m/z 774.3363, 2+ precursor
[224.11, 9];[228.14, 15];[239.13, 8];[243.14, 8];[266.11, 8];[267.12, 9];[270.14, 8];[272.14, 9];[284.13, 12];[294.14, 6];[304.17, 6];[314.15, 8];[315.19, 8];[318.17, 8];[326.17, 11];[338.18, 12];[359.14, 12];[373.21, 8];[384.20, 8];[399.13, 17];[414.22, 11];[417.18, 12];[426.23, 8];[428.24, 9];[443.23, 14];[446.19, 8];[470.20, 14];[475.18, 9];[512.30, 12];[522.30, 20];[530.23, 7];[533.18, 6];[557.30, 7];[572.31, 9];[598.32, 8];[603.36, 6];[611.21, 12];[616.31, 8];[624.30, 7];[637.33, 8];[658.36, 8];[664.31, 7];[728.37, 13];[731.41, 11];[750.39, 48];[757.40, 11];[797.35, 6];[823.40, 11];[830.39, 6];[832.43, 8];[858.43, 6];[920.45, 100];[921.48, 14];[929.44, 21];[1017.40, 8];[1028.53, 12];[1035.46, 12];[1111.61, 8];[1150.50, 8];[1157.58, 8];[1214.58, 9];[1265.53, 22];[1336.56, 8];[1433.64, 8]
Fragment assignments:
266.11 b3-NH3+
522.30 y4+
637.33 y5+
823.40 y7+
920.45 y8+
1035.46 y9+
1150.50 y10+
1265.53 y11+
1336.56 y12+
1433.64 y13+
Peptide call: NPADDDPGEDALYR (firm)
PTMs: none; Elemental formula: C64H94N18O27; Bonds covered: 9 of 13; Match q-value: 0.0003; Measured neutral mass: 1546.658 Da; Order not shown by the fragments: G8-E9, A11-R14

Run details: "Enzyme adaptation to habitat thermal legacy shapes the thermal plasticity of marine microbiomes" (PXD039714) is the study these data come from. Sample conditions: organism: marine sediment microbial community; material: marine sediment proteome. Proteolysis was carried out with trypsin. The experiment used TripleTOF 5600 as its mass spectrometer.